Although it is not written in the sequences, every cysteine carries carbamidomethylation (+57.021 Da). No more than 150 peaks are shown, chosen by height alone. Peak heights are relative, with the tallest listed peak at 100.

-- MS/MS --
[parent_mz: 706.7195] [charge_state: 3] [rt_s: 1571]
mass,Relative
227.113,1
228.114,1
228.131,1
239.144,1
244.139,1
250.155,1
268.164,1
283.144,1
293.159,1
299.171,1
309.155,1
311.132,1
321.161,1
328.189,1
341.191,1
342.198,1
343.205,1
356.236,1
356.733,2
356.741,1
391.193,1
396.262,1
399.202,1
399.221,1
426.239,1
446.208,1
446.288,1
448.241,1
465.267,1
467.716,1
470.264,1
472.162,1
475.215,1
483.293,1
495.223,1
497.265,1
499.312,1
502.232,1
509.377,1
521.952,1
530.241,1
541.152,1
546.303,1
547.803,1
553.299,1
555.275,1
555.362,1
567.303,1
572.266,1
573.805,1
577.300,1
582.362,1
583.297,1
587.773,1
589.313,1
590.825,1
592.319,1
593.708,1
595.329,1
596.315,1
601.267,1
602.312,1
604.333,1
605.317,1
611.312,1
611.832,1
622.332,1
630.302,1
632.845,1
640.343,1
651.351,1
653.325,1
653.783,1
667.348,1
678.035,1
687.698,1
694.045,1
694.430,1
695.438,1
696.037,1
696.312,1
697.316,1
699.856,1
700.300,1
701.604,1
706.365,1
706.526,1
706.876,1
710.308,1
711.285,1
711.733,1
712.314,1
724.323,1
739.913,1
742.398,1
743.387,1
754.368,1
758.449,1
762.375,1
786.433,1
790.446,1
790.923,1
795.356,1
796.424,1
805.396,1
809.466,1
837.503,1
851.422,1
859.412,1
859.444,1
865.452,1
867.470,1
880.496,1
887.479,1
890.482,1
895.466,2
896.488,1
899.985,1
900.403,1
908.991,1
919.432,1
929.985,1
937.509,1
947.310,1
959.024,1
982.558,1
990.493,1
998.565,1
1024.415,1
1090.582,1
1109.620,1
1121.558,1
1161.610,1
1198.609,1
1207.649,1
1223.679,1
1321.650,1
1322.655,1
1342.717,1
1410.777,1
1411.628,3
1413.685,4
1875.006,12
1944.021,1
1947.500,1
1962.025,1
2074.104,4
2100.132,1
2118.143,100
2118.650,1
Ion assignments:
m/z 343.205: y(3) +PAR
m/z 499.312: y(4) +R
m/z 250.155: y(4)²⁺
m/z 356.236: y(6)²⁺ +LV
m/z 998.565: y(9) +TAD
m/z 1223.679: y(11) +PQ
m/z 739.913: y(14)²⁺ +PSA
m/z 1875.006: y(18)
m/z 244.139: b(2) +SR
m/z 341.191: b(3) +P
m/z 640.343: b(6) +PTT
m/z 895.466: b(9) +PSA
m/z 448.241: b(9)²⁺
m/z 611.312: b(12)²⁺ +PQT
m/z 1944.021: b(19)
m/z 694.430: y(6)-NH3
m/z 809.466: y(7)-NH3
m/z 880.496: y(8)-NH3
m/z 1109.620: y(10)-NH3
m/z 227.113: b(2)-NH3
m/z 622.332: b(6)-H2O
m/z 602.312: b(12)-H2O²⁺
m/z 867.470: a(9)
m/z 2118.143: precursor
m/z 695.438: y(6)-NH3 13C
Ranking:
* SRPPTTPSAPQTADLVRPAR: highly likely
Chemical formula: C90H152N30O29; Error: +1.2 ppm; Backbone bonds with an ion: 10 of 19; Protein match: Arginine N-succinyltransferase, beta chain (CCNA_00617, A0A0H3C7E0); Measured neutral mass: 2117.137 Da; Residues whose order the peaks leave open: S1-R2, P4-T6, P7-A9, P10-Q11, A13-D14, L15-V16, P18-A19

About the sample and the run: The material is from Caulobacter vibrioides NA1000. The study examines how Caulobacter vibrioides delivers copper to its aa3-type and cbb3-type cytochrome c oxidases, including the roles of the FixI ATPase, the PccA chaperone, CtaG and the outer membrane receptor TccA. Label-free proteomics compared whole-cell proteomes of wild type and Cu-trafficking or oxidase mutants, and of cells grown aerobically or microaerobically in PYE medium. Conditions of this sample: strain: NA1000; material: whole cells. The enzyme used for digestion was trypsin. Instrument | timsTOF Pro.